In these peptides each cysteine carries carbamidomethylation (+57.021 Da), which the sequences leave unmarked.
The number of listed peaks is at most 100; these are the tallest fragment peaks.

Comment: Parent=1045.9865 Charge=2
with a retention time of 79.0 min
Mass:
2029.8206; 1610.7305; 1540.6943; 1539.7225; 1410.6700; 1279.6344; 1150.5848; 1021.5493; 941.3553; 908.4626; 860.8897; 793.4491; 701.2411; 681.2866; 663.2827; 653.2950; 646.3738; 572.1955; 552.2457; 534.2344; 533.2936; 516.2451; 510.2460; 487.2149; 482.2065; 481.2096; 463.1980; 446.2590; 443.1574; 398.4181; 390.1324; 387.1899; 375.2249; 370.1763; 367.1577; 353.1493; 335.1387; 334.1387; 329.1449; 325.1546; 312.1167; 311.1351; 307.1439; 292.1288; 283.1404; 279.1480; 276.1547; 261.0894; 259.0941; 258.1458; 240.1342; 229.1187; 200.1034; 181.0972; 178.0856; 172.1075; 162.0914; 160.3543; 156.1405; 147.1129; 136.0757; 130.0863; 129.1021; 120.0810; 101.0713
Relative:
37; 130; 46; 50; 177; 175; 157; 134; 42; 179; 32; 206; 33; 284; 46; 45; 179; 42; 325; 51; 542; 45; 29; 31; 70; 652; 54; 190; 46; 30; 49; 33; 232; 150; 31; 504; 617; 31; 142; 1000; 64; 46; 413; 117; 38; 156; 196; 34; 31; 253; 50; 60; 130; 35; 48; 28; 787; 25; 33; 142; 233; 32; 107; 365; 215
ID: (+42.01)-FYQAEMEELDFISAVEK (0.75)
Peaks accounted for: y1 +K at 147.1129, y2 +E at 276.1547, y3 +V at 375.2249, y4 +A at 446.2590, y5 +S at 533.2936, y6 +I at 646.3738, y7 +F at 793.4491, y8 +D at 908.4626, y9 +L at 1021.5493, y10 +E at 1150.5848, y11 +E at 1279.6344, y12 +M at 1410.6700, y13 +E at 1539.7225, y14 +A at 1610.7305, b2 +(+42.01)-FY at 353.1493, b3 +Q at 481.2096, b4 +A at 552.2457, b5 +E at 681.2866, b7 +ME at 941.3553, y1-18 at 129.1021, y1-17 at 130.0863, y2-18 at 258.1458, b2-18 at 335.1387, b3-18 at 463.1980, b4-18 at 534.2344, b5-18 at 663.2827, b12-18 at 1540.6943, a1 at 162.0914, a2 at 325.1546, a5 at 653.2950, int(QA-28) at 172.1075, int(QA) at 200.1034, int(LD) at 229.1187, int(EE) at 259.0941, int(EM) at 261.0894, int(YQ) at 292.1288, int(QAE-18) at 311.1351, int(QAE) at 329.1449, int(EME) at 390.1324, imm. Q at 101.0713, imm. F at 120.0810, imm. Y at 136.0757

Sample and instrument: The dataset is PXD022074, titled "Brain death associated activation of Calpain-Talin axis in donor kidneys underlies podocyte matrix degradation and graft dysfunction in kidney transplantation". Source organism: Homo sapiens. Conditions of this sample: run type: fraction series; material: kidney cortex biopsy, pooled; fraction: gel slice 16. Proteolysis was carried out with trypsin. The instrument used was Q Exactive HF.